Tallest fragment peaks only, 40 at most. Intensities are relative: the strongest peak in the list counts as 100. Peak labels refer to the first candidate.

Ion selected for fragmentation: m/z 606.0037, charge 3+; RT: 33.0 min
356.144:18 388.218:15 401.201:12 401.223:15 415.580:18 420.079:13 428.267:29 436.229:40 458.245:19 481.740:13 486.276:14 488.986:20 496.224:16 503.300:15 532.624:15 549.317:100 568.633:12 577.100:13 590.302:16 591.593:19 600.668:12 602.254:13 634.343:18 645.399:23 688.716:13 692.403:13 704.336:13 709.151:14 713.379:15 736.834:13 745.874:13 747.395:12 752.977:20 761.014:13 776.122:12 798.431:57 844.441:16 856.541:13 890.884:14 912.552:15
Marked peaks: y7 645.399, y9 2+ 428.267, y10 912.552, y13 2+ 634.343, b4 436.229, b5 549.317, b16-H2O 2+ 798.431, PEE internal 356.144
Top candidate: AHVQIPEEGPIGKVASLA 0.90
Chemical formula: C81H134N22O25; Calculated mass: 1814.9890 Da; Error: +0.1 ppm; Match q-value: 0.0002; Source protein: Protein piccolo (Pclo, Q9QYX7); Location: 1204-1221; Measured neutral mass: 1814.989 Da

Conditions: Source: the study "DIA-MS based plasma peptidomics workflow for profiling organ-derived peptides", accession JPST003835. Taxonomy: Mus musculus. Experimental condition: material: cerebellum; extract: endogenous peptide extract. Was there a digestion step? No, the peptides were measured without protease treatment. Which instrument? timsTOF HT.